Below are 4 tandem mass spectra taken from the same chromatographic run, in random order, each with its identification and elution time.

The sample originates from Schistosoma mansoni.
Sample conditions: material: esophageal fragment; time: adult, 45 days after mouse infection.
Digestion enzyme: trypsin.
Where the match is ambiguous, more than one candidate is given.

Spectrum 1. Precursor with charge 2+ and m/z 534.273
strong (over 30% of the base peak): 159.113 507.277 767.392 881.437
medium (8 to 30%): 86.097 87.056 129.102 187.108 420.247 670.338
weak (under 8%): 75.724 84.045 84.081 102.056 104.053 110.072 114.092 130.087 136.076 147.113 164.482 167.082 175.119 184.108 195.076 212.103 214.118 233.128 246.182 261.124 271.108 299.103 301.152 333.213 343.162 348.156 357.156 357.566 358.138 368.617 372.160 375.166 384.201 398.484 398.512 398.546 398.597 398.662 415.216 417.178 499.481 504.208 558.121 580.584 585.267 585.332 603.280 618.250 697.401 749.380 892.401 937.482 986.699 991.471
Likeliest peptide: SVNPYSSSVK, secure, 99%
Peaks accounted for: a2 = 159.113; y7 = 767.392; y5 = 507.277; y8 = 881.437; b2 = 187.108; Imm-N = 87.056; y6 = 670.338; y1-H2O = 129.102; y4 = 420.247; Imm-Y = 136.076; y1 = 147.113; Imm-K-NH3 = 84.081; y1-NH3 = 130.087; int PY-CO = 233.128; b3 = 301.152; y3 = 333.213; int NPY = 375.166; int PY = 261.124; int PYS = 348.156; int NP-CO = 184.108; int VN = 214.118; y7-H2O = 749.380; int NP = 212.103; y2 = 246.182; y7^2 = 384.201
Retention time: 25.6 min

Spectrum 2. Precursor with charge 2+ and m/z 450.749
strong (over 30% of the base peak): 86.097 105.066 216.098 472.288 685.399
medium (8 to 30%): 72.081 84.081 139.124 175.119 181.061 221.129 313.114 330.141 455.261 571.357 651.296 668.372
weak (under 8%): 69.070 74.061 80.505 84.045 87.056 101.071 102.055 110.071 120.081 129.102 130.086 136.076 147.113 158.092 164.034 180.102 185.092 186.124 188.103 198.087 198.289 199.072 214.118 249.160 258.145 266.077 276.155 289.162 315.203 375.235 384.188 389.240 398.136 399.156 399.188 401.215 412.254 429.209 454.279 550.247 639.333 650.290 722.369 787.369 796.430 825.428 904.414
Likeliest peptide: SQNVPSLR, secure, 99%
Peaks accounted for: y4 = 472.288; y6 = 685.399; Imm-L/I = 86.097; b2 = 216.098; Imm-V = 72.081; y5 = 571.357; y1 = 175.119; y4-NH3 = 455.261; b3 = 330.141; y6-NH3 = 668.372; b3-NH3 = 313.114; b2-NH3 = 199.072; y3 = 375.235; y7-NH3 = 796.430; Imm-Q-NH3 = 84.045; int NV-CO = 186.124; Imm-N = 87.056; Imm-Q = 101.071; y4-H2O = 454.279; y1-NH3 = 158.092; b4 = 429.209; int PS = 185.092; b2-H2O = 198.087; a4 = 401.215; a2 = 188.103; int NV = 214.118
Retention time: 27.7 min

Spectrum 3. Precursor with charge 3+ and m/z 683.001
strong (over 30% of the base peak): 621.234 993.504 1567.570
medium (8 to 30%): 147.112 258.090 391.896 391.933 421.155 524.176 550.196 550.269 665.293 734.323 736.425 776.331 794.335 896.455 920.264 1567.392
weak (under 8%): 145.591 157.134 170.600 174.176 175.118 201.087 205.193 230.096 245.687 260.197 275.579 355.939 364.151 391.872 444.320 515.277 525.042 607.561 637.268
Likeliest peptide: (-17.03)-QYKFDEFLPC(+57.02)YEAILK, secure, 99%
Peaks accounted for: y8 = 993.504; int PC(+57.02)YEA = 621.234; y1 = 147.112; b5 = 665.293; y7 = 896.455; int PC(+57.02)YE = 550.196; b6 = 794.335; y6 = 736.425; int PC(+57.02)YEAI = 734.323; int PC(+57.02)Y = 421.155; b6-H2O = 776.331; b4 = 550.269; y4 = 444.320; int YEA = 364.151; y2 = 260.197
Retention time: 78.0 min

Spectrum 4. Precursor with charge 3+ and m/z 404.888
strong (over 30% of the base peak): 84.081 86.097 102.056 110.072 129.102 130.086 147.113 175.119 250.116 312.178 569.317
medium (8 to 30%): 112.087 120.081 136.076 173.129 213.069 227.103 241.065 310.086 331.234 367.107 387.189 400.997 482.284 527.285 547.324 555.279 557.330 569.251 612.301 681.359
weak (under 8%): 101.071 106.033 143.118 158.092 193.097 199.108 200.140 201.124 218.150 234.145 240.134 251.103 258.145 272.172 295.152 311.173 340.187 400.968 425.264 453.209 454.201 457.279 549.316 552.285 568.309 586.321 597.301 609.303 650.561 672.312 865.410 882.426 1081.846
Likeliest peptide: FRNHTPEIAK, secure, 99%
Peaks accounted for: Imm-K-NH3 = 84.081; Imm-L/I = 86.097; Imm-H = 110.072; y1-H2O = 129.102; y1-NH3 = 130.086; y1 = 147.113; Imm-E = 102.056; b4 = 555.279; Imm-F = 120.081; a4 = 527.285; y5 = 557.330; y3 = 331.234; Imm-R-NH3 = 112.087; b7 = 882.426; y2 = 218.150; y2-NH3 = 201.124; int PEI = 340.187; y2-H2O = 200.140
Retention time: 23.9 min